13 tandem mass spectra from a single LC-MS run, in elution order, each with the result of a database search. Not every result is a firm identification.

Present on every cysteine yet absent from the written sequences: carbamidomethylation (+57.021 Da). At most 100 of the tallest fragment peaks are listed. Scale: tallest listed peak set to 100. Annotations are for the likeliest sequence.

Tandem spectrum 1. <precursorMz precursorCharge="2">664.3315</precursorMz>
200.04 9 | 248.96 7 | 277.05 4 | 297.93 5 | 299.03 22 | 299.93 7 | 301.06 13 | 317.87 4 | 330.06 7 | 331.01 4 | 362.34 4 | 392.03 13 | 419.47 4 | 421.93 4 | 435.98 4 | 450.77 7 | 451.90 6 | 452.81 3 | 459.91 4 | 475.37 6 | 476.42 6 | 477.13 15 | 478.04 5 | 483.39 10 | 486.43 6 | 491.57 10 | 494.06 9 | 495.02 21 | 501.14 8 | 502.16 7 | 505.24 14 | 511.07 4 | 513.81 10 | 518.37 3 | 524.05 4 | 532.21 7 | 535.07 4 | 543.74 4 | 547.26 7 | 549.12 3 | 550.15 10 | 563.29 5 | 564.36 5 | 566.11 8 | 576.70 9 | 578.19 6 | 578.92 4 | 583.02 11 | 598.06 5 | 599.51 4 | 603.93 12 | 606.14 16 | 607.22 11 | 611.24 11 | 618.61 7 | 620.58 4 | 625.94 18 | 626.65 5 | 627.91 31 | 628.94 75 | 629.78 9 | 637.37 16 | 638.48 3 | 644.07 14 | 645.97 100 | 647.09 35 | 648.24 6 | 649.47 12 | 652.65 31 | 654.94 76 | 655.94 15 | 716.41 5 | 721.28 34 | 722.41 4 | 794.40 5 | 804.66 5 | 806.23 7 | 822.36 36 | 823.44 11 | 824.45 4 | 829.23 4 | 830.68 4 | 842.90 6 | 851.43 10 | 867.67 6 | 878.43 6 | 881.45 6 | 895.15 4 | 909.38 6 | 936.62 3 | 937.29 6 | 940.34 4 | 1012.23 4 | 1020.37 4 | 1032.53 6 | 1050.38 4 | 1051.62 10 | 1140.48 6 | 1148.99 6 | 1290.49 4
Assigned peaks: y5 at 563.29, y7 +GT at 721.28, y8 +T at 822.36, y10 +DI at 1050.38, b2 +YI at 277.05, b3 +D at 392.03, b4 +I at 505.24, b5 +T at 606.14, b8 +GTS at 851.43, y10-H2O at 1032.53, a4 at 477.13, a5 at 578.19, p-H2O 2+ at 654.94, y7 iso1 at 722.41, y8 iso1 at 823.44
Candidate sequences:
- YIDITGTSATER as its M+1 isotope, probability 95%

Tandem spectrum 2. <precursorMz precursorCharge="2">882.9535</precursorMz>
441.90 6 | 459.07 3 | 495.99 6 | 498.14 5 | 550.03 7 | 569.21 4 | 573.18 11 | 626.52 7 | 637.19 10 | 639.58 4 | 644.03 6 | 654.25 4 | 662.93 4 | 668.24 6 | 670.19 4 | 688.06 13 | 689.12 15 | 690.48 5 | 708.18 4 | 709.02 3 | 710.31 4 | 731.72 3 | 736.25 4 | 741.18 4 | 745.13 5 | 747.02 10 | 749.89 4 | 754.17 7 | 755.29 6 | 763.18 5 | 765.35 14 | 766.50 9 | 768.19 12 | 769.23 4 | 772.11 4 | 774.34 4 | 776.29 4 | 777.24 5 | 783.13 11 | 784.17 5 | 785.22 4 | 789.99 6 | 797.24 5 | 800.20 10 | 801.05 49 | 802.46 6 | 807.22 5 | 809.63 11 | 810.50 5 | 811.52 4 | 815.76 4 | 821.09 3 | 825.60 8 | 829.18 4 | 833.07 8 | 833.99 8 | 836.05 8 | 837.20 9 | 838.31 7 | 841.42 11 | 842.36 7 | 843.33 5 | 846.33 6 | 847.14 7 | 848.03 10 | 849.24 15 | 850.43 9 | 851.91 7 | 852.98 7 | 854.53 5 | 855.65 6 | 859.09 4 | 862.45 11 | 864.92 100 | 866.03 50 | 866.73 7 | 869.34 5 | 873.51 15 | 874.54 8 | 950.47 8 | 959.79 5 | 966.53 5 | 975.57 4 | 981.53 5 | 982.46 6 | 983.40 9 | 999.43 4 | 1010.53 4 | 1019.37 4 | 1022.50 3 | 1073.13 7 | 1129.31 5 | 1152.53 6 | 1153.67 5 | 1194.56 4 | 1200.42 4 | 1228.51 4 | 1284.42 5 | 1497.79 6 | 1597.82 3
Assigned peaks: y6 at 654.25, y8 +VT at 854.53, y11 +GLQ at 1152.53, y14 +SEE at 1497.79, b7 at 670.19, b10 +LQV at 1010.53, y6-NH3 at 637.19, b8-H2O at 765.35, y11 iso1 at 1153.67
Candidate sequences:
- APVSEEGLQVTYGSTVK, probability 55%

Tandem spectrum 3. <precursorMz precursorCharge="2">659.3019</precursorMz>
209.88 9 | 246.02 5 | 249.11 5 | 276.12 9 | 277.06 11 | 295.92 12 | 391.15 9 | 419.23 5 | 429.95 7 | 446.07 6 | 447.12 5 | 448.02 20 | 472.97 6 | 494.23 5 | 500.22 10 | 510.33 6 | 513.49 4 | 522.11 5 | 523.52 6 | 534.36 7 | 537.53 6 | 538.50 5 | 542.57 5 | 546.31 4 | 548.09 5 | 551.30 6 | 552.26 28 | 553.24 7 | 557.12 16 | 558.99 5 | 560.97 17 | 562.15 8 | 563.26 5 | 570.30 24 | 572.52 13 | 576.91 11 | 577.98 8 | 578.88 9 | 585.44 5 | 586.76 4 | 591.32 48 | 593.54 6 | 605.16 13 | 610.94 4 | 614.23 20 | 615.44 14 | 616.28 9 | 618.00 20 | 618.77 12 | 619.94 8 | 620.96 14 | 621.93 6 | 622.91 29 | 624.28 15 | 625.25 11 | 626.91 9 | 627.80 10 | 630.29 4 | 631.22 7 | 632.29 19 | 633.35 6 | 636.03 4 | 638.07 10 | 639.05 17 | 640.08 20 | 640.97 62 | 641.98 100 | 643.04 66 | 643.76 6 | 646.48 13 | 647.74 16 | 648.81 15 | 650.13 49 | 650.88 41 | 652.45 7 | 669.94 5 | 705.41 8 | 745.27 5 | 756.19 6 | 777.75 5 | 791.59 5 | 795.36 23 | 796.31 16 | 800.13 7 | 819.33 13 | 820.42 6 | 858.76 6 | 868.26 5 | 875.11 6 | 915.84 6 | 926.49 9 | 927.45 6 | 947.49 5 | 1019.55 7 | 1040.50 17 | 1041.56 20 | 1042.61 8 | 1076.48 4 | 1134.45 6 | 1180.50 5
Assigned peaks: y2 +TR at 276.12, y5 +DQL at 632.29, y6 +Y at 795.36, y7 +M at 926.49, y8 +N at 1040.50, b2 +FE at 277.06, b3 +N at 391.15, b4 +M at 522.11, b8 at 1041.56, y4-NH3 at 500.22, y5-H2O at 614.23, a2 at 249.11, a4 at 494.23, p-H2O 2+ at 650.13, y5 iso1 at 633.35, y7 iso1 at 927.45, b8 iso1 at 1042.61
Candidate sequences:
- FENMYDQLTR as its M+1 isotope, probability 90%

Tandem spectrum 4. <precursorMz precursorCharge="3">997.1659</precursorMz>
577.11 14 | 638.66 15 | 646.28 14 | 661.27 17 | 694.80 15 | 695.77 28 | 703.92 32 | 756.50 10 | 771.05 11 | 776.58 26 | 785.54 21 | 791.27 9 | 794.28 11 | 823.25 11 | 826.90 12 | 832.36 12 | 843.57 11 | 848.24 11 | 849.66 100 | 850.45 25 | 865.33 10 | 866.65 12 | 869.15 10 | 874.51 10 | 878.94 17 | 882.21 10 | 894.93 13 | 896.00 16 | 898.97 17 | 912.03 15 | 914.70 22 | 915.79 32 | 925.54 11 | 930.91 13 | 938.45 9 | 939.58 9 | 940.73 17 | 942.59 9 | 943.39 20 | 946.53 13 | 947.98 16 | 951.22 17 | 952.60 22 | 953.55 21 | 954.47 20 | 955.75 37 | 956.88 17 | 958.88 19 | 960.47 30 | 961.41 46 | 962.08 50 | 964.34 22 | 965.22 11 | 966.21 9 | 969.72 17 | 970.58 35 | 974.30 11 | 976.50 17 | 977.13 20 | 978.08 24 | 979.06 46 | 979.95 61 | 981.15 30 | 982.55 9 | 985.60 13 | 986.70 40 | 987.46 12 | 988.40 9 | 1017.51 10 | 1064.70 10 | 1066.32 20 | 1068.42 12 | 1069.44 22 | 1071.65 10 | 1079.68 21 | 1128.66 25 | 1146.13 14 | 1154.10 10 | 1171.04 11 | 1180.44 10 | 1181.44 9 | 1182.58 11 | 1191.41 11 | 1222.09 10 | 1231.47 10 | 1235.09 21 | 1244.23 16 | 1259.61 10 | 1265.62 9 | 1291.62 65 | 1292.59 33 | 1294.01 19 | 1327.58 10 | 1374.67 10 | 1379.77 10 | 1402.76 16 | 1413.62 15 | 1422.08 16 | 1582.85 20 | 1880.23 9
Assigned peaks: y7 at 832.36, y11 at 1291.62, y13 +YQ at 1582.85, y16 2+ +NHS at 961.41, b7 at 939.58, b8 +E at 1068.42, b9 +N at 1182.58, b11 2+ +HS at 703.92, b12 2+ +Y at 785.54, b13 2+ +Q at 849.66, b15 2+ +PQ at 962.08, b18 2+ +YAV at 1128.66, b23 2+ at 1422.08, y11 iso1 at 1292.59
Candidate sequences:
- RLEQWLIENHSYQPQYAVTELNEK as its M+1 isotope, probability 98%

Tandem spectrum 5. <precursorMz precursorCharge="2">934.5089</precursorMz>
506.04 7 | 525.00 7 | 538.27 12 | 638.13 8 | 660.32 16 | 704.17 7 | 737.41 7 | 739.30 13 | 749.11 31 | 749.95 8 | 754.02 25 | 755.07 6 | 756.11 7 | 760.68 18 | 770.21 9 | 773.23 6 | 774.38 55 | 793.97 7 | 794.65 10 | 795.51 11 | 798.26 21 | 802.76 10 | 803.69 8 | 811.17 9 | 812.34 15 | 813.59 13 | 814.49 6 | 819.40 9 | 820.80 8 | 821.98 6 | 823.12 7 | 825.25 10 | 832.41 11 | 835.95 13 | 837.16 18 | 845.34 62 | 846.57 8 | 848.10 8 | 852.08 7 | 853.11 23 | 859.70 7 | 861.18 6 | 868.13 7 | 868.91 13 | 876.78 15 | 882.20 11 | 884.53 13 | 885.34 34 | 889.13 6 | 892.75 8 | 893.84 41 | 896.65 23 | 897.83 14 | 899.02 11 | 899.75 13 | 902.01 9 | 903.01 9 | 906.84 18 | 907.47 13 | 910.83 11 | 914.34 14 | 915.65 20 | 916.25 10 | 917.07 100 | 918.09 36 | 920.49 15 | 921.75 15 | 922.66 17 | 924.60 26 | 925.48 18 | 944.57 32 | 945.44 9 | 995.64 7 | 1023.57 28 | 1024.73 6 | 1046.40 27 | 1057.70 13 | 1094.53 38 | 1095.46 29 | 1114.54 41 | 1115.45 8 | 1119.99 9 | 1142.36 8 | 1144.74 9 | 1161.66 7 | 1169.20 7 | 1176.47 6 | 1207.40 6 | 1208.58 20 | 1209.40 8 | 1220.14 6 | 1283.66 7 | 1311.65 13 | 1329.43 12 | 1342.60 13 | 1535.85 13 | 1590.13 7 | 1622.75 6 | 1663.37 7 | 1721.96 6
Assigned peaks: y6 at 660.32, y7 +N at 774.38, y8 +A at 845.34, y9 +V at 944.57, y11 +GL at 1114.54, y13 +DL at 1342.60, b11 at 1023.57, b12 +A at 1094.53, b13 +N at 1208.58, b16 +PTE at 1535.85, b17 +S at 1622.75, b18 +V at 1721.96, b8-NH3 at 737.41, b10-NH3 at 907.47, y9 iso1 at 945.44, b11 iso1 at 1024.73, b12 iso1 at 1095.46, y11 iso1 at 1115.45, b13 iso1 at 1209.40
Candidate sequences:
- AQAAALDLGLVANPTESVK, probability 99%

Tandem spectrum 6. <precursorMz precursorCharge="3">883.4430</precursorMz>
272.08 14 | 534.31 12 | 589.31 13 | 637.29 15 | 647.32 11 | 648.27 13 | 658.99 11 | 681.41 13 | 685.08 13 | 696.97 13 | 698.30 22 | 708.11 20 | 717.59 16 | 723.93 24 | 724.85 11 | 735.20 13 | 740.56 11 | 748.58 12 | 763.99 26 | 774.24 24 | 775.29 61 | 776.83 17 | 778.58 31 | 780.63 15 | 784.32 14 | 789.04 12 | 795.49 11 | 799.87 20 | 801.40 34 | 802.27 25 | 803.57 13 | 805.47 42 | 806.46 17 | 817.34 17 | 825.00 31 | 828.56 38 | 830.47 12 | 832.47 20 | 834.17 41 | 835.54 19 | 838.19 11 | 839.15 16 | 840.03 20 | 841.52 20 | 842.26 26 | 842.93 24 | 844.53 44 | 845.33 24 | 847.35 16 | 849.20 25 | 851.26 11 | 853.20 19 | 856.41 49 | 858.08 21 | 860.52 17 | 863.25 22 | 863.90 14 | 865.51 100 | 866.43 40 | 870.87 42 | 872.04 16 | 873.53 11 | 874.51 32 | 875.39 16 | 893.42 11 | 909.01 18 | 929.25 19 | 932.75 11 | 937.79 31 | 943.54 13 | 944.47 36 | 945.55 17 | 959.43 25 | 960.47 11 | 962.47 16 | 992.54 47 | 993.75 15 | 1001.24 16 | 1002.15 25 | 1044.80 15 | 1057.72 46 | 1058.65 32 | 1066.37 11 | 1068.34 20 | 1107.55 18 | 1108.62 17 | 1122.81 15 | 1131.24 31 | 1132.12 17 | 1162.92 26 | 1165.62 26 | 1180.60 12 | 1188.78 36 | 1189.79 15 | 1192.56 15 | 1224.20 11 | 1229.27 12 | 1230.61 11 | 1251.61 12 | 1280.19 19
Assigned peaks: y2 +PR at 272.08, y4 +FD at 534.31, y5 +L at 647.32, y10 at 1251.61, y15 2+ at 909.01, y16 2+ +G at 937.79, y17 2+ +E at 1002.15, y21 2+ at 1224.20, b7 at 774.24, b9 +GK at 959.43, b14 2+ at 748.58, b16 2+ +DN at 863.25, b17 2+ +Y at 944.47, b18 2+ +L at 1001.24, b19 2+ +L at 1057.72, b20 2+ +F at 1131.24, b21 2+ +D at 1188.78, b9 iso1 at 960.47
Candidate sequences:
- TVEALMEGKPNPEVDNYLLFDPR as its M+1 isotope, probability 99%

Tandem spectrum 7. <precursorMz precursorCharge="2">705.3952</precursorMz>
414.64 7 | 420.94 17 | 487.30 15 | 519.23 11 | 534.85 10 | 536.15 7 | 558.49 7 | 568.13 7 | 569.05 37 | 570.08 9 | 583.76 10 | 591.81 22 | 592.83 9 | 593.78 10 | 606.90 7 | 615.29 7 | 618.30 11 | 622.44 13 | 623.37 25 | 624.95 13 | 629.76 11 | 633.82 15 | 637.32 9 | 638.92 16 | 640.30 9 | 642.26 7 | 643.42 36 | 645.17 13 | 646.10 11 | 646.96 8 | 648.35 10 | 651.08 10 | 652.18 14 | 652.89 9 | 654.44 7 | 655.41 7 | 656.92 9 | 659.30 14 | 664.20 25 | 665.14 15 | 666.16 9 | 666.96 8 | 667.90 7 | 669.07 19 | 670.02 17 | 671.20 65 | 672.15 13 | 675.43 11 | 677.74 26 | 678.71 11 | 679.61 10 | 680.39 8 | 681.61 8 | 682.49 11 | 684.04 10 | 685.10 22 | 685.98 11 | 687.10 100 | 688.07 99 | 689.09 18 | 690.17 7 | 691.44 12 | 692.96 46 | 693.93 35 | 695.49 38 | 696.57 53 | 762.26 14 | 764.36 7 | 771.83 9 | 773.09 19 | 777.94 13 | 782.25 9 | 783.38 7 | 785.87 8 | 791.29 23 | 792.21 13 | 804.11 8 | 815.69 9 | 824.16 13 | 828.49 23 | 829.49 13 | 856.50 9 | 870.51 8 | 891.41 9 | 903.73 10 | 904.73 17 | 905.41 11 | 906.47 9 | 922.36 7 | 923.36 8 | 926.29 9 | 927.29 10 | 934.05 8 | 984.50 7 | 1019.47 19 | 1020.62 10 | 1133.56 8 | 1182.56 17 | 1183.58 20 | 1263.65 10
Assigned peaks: y4 at 487.30, y5 +Q at 615.29, y6 +F at 762.26, y9 +YEQ at 1182.56, b4 at 519.23, b7 +QFQ at 922.36, b7-NH3 at 905.41, y8 or b8-NH3 at 1019.47, p-H2O 2+ at 695.49
Candidate sequences:
- LLYEQFQNLLK as its M+1 isotope, probability 55%

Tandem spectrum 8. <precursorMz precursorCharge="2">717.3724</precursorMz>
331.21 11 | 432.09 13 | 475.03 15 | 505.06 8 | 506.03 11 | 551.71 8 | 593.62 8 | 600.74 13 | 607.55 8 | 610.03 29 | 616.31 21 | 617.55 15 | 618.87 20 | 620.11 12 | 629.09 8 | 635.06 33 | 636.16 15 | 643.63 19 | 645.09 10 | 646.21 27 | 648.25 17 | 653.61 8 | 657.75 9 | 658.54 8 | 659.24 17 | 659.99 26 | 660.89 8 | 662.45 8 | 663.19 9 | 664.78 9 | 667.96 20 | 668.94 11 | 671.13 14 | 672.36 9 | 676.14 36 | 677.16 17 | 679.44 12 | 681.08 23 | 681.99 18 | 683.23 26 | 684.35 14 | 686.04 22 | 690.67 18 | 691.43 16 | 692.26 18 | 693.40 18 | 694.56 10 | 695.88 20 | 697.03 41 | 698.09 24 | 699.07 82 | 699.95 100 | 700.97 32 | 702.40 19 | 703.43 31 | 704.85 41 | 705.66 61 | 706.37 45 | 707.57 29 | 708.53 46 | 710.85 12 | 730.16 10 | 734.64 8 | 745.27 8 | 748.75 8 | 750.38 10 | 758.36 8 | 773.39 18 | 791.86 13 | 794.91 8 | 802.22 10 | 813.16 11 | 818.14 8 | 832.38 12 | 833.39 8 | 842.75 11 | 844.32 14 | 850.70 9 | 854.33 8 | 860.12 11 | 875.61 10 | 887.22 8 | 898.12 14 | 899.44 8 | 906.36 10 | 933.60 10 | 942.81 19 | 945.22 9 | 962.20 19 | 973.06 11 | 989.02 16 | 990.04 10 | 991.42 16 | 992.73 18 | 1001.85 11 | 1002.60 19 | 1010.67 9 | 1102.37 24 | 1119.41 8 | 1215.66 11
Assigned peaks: y3 +IAK at 331.21, y7 at 773.39, y9 +SM at 991.42, y10 +Q at 1119.41, b10 at 1102.37, b11 +I at 1215.66
Candidate sequences:
- DVVQSMEEAIIAK as its M+1 isotope, probability 55%

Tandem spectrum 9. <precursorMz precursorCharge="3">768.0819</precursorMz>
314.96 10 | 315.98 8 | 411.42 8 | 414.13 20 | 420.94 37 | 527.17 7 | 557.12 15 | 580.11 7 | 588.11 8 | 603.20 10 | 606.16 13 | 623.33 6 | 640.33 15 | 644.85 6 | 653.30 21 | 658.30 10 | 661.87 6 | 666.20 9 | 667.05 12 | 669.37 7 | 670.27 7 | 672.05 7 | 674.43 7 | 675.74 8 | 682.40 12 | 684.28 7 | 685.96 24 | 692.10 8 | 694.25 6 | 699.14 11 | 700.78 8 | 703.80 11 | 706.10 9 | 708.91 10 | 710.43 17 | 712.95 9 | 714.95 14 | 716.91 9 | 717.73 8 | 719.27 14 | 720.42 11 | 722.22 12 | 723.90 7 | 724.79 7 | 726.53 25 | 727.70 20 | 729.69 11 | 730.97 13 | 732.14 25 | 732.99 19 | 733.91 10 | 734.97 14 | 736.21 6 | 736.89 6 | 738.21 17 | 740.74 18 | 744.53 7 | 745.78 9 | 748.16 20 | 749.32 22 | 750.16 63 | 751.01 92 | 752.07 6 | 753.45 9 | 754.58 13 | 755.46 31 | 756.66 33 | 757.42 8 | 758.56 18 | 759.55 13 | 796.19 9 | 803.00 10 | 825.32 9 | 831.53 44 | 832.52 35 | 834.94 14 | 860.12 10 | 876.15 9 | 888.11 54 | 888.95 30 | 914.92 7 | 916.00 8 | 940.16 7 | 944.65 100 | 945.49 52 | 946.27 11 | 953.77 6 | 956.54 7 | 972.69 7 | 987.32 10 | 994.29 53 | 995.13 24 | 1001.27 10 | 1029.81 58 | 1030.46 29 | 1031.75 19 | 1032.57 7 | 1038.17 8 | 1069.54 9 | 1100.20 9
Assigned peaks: y6 at 670.27, y13 2+ at 726.53, y15 2+ +PI at 831.53, y16 2+ +L at 888.11, y17 2+ +L at 944.65, y18 2+ +V at 994.29, y19 2+ +A at 1029.81, b4 at 414.13, b6 +LL at 640.33, b6-NH3 at 623.33
Candidate sequences:
- NEAVLLPIYGSMVPFHVSTVK as its M+1 isotope, probability 90%

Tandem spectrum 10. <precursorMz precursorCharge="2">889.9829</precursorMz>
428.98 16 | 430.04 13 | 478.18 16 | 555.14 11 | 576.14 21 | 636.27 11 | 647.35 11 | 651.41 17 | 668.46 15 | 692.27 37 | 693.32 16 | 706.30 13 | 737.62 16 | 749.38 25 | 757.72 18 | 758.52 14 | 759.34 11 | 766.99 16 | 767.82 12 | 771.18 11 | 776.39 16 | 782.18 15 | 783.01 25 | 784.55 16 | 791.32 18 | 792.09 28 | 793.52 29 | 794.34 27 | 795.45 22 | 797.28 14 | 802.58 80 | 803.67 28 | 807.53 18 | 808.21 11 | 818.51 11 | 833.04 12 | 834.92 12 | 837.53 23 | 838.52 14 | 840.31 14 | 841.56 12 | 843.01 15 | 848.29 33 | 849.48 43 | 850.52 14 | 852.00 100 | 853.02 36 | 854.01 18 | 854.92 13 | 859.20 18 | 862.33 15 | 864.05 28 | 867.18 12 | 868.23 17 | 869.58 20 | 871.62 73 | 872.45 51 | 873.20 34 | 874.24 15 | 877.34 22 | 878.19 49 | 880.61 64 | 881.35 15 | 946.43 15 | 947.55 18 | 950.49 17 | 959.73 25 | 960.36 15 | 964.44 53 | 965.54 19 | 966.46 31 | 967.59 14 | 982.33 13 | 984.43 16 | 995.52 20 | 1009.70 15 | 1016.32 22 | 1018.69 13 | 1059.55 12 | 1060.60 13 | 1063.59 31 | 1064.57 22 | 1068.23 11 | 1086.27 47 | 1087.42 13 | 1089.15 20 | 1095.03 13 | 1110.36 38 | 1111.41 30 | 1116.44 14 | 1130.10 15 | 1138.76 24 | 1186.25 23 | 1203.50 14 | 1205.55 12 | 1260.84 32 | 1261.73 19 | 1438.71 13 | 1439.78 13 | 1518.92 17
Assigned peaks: y6 at 692.27, y7 +V at 791.32, y8 +G at 848.29, y9 +F at 995.52, y10 +D at 1110.36, y13 +TNL at 1438.71, y14 2+ +I at 776.39, y15 2+ +L at 833.04, b5 at 555.14, b6 +L at 668.46, b10 at 1086.27, b6-NH3 at 651.41, p-H2O 2+ at 880.61, y6 iso1 at 693.32, b10 iso1 at 1087.42, y10 iso1 at 1111.41, y13 iso1 at 1439.78
Candidate sequences:
- LLITNLDFGVSTEDLK as its M+1 isotope, probability 90%

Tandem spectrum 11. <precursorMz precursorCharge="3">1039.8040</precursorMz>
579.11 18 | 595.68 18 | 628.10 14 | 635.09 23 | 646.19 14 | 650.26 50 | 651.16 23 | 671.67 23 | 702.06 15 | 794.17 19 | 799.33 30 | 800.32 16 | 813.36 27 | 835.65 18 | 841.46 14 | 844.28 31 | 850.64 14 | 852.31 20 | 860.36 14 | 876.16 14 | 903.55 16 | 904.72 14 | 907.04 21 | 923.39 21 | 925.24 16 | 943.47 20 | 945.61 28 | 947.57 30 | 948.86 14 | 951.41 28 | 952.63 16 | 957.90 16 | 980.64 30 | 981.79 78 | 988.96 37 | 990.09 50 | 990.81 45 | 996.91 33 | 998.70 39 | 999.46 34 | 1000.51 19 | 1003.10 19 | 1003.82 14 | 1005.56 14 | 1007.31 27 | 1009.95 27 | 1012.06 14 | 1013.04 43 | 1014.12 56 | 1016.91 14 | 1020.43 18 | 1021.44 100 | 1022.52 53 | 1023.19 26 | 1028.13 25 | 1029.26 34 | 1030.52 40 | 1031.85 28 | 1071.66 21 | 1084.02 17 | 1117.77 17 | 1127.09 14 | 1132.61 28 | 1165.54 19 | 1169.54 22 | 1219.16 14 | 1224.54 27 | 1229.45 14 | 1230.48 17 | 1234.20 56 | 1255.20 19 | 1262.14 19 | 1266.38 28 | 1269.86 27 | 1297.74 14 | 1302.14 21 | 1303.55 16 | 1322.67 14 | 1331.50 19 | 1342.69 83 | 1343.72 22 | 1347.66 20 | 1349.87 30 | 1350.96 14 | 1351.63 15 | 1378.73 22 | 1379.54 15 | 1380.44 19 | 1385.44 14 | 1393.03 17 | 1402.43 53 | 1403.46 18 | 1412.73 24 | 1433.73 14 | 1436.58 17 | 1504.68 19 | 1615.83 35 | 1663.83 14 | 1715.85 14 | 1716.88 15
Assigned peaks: y5 at 579.11, y6 +A at 650.26, y7 +Y at 813.36, y12 at 1402.43, y14 2+ +WV at 844.28, b8 at 852.31, b9 +V at 951.41, b11 +DY at 1229.45, b12 +I at 1342.69, b14 +SW at 1615.83, b21 2+ at 1234.20, b22 2+ +A at 1269.86, b23 2+ +C at 1349.87, b24 2+ +S at 1393.03, b14-H2O 2+ at 799.33, y6 iso1 at 651.16, b12 iso1 at 1343.72, y12 iso1 at 1403.46
Candidate sequences:
- ILGPDVQEVDYISWVCDQDAYACSGQK as its M+1 isotope, probability 99%

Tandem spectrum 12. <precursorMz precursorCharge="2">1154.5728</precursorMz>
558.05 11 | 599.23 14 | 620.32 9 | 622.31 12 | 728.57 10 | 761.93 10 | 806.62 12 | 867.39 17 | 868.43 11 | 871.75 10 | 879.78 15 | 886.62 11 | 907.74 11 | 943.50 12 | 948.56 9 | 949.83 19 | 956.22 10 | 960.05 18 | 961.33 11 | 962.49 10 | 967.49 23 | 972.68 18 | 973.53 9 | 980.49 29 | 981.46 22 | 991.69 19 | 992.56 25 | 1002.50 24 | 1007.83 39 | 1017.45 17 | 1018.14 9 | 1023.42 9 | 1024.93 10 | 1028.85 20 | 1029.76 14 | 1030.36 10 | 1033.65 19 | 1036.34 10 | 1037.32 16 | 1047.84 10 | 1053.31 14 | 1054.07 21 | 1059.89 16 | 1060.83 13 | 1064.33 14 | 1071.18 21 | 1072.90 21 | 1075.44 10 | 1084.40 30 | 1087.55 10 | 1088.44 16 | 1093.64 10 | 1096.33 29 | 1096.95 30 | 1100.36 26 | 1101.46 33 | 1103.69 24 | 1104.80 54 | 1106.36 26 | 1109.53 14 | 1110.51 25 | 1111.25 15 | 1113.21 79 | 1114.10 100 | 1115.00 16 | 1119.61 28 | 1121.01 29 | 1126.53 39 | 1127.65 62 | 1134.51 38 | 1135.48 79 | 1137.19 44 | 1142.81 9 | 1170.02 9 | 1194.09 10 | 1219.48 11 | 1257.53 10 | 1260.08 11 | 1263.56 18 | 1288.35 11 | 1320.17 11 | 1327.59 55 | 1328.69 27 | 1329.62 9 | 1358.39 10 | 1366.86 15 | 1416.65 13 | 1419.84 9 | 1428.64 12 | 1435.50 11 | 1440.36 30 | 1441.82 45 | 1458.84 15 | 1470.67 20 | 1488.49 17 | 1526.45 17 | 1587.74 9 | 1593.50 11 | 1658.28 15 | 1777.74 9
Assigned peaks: y9 at 1002.50, y10 +V at 1101.46, y12 +PE at 1327.59, b5 at 558.05, b8 +PLV at 867.39, b9 +I at 980.49, b8 iso1 at 868.43, b9 iso1 at 981.46, y12 iso1 at 1328.69
Candidate sequences:
- MDPDVPLVIPEVNPEAMADVR as its M+1 isotope, probability 65%

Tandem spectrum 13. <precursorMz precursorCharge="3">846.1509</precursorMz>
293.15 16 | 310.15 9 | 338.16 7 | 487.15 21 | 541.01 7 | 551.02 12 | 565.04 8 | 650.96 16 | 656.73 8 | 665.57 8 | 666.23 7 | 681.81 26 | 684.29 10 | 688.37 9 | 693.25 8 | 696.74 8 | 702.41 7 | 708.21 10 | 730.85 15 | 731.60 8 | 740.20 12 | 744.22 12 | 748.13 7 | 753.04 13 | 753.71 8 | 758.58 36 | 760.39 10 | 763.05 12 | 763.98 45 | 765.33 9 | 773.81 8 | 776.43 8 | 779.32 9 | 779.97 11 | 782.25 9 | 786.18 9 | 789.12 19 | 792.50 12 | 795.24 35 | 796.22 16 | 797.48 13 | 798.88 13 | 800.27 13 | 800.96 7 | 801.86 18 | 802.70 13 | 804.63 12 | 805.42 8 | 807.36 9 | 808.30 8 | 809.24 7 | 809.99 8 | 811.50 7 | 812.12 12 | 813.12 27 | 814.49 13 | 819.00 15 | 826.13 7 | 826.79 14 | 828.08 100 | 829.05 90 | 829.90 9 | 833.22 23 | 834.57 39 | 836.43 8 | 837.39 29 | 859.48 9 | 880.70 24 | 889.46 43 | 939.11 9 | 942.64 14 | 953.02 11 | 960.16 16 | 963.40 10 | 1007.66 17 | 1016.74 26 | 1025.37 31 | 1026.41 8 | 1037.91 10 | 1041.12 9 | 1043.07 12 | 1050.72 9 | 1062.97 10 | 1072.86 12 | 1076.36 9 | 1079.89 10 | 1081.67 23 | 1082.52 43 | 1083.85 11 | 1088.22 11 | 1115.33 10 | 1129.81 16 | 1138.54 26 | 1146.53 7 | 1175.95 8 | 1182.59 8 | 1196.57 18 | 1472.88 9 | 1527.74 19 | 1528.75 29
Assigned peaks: nothing assigned
Candidate sequences: none found

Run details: The proteins had been digested by trypsin. The peptide ions were fragmented by CID. Expect fragment mass errors of up to 0.5 m/z.